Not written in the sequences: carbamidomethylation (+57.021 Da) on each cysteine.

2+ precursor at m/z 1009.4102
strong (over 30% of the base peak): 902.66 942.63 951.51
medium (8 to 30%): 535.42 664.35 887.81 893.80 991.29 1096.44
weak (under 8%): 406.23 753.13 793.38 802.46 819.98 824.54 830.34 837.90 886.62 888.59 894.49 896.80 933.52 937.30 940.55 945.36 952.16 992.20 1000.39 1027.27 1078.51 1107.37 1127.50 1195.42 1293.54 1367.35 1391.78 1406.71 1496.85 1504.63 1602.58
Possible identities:
1) GSTAVLS(+79.97)KS(+79.97)SFEEESGSR	toss-up, 55%
2) GSTAVLS(+79.97)KSS(+79.97)FEEESGSR	toss-up, 40%
These differ only in where the modification sits.
Measured neutral mass: 2016.806 Da
Explained peaks for the leading candidate: 406.23 = y4; 535.42 = y5; 664.35 = y6; 793.38 = y7; 940.55 = y8; 1602.58 = y13; 824.54 = b8; 991.29 = b9; 1078.51 = b10; 1096.44 = y10-H3PO4; 1391.78 = y12-H3PO4; 1504.63 = y13-H3PO4; 753.13 = y13-H3PO4^2+; 837.90 = y15-H3PO4^2+; 1127.50 = b11-H3PO4; 1000.39 = parent-H2O^2+; 992.20 = b9 M+1

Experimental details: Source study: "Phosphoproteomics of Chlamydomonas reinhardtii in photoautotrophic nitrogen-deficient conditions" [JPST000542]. Conditions of this sample: organism: Chlamydomonas reinhardtii; material: cells; medium: photoautotrophic, nitrogen-deficient, air with 5% CO2. Protein cleavage by trypsin. Spectrometer: LTQ Orbitrap. MS2 resolution: low (0.5 m/z tolerance).